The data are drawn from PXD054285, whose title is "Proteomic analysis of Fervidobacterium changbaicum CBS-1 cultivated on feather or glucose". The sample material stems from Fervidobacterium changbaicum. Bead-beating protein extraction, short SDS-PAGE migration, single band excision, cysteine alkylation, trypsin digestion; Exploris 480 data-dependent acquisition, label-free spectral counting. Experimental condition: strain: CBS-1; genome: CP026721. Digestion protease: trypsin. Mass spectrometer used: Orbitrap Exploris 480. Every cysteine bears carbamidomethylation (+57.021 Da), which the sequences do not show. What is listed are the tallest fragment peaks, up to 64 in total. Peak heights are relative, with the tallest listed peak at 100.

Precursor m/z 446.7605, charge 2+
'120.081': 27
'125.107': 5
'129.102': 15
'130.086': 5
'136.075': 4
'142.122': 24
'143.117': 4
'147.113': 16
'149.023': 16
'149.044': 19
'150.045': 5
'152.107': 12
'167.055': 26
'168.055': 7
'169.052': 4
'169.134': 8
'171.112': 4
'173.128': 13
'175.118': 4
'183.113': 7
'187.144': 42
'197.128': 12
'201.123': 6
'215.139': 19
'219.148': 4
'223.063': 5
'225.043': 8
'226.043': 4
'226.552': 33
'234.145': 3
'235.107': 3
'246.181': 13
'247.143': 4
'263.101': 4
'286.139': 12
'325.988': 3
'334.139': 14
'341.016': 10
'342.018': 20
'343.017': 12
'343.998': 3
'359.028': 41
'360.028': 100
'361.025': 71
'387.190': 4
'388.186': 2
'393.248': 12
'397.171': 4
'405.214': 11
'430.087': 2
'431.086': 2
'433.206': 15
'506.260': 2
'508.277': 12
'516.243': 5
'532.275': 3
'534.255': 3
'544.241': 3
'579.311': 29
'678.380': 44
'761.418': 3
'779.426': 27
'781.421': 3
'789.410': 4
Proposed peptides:
  LTVADFVK 0.50
  ITVADFVK 0.50
I/L variants: identical fragment masses.
Labelled peaks, assuming the first:
* 678.380 = y6
* 187.144 = a2
* 579.311 = y5
* 120.081 = immonium F
* 779.426 = y7
* 215.139 = b2
* 147.113 = y1
* 129.102 = y1-H2O
* 433.206 = int(VADF)
* 334.139 = int(ADF)
* 246.181 = y2
* 393.248 = y3
* 286.139 = int(VAD)
* 508.277 = y4
* 197.128 = b2-H2O
* 130.086 = y1-NH3
* 761.418 = y7-H2O